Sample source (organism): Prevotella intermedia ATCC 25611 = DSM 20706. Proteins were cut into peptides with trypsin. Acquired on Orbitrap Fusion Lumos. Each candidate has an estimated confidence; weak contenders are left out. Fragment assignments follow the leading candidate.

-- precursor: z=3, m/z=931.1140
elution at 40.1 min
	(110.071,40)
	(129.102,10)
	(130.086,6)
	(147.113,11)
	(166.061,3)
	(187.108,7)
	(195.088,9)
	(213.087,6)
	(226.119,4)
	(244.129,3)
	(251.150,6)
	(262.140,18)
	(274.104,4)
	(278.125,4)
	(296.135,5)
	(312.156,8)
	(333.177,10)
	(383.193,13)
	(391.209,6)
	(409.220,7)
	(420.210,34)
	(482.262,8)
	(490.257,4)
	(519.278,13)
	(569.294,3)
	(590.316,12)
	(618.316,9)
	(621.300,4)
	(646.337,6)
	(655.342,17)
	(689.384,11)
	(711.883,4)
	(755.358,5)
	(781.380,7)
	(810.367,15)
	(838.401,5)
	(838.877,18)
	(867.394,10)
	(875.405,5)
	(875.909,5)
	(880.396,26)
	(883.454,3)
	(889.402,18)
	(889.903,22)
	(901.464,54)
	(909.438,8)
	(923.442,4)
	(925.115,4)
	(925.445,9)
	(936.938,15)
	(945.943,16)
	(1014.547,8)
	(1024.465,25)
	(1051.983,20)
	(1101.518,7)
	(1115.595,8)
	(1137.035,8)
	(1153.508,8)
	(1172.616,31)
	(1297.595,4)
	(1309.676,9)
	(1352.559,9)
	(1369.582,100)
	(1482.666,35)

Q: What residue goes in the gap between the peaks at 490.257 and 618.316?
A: The residue matching the gap of 128.059 is glutamine (Q), residue mass 128.059.

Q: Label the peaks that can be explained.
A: 147.113 = y(1) +K | 262.140 = y(2) +D | 333.177 = y(3) +A | 420.210 = y(4) +S | 519.278 = y(5) +V | 590.316 = y(6) +A | 689.384 = y(7) +V | 901.464 = y(9) +PD | 1014.547 = y(10) +I | 1115.595 = y(11) +T | 1172.616 = y(12) +G | 1309.676 = y(13) +H | 655.342 = y(13) 2+ | 711.883 = y(14) 2+ +I | 490.257 = b(3) +RFW | 618.316 = b(4) +Q | 781.380 = b(5) +Y | 838.401 = b(6) +G | 909.438 = b(7) +A | 1024.465 = b(8) +D | 1153.508 = b(9) +E | 1369.582 = b(11) +TD | 1482.666 = b(12) +I | 810.367 = b(13) 2+ +H | 838.877 = b(14) 2+ +G | 889.402 = b(15) 2+ +T | 945.943 = b(16) 2+ +I | 1051.983 = b(18) 2+ +PD | 1101.518 = b(19) 2+ +V | 1137.035 = b(20) 2+ +A | 129.102 = y(1)-H2O | 130.086 = y(1)-NH3 | 244.129 = y(2)-H2O | 883.454 = y(9)-H2O | 646.337 = y(13)-H2O 2+ | 1352.559 = b(11)-NH3 | 880.396 = b(15)-H2O 2+ | 936.938 = b(16)-H2O 2+ | 925.115 = precursor-H2O 3+ | 925.445 = precursor-NH3 3+ | 187.108 = int(VS) | 195.088 = int(HG) | 213.087 = int(PD) | 251.150 = int(IH) | 274.104 = int(SAD) | 278.125 = int(HGT-H2O) | 296.135 = int(HGT) | 312.156 = int(PDV) | 383.193 = int(PDVA) | 409.220 = int(IHGT) | 482.262 = int(PDVAV) | 569.294 = int(PDVAVS) | 110.071 = imm H | 889.903 = b(15) 2+ iso1

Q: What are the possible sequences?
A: RFWQYGADETDIHGTIPDVAVSADK (confidence 0.99)

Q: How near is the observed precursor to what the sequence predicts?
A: The calculated m/z equals 931.1156; accordingly, the error equals -1.7 ppm.

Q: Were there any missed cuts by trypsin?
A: Yes; the enzyme missed 1, after R1.

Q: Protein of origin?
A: Peptidase S41 (CTM62_12030, A0A2D3LA57), residues 450 to 474 (not unique: other genes encoding it, 1).

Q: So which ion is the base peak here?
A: m/z 1369.582 corresponds to b(11), i.e. the first 11 residues (RFWQYGADETD), charge 1+.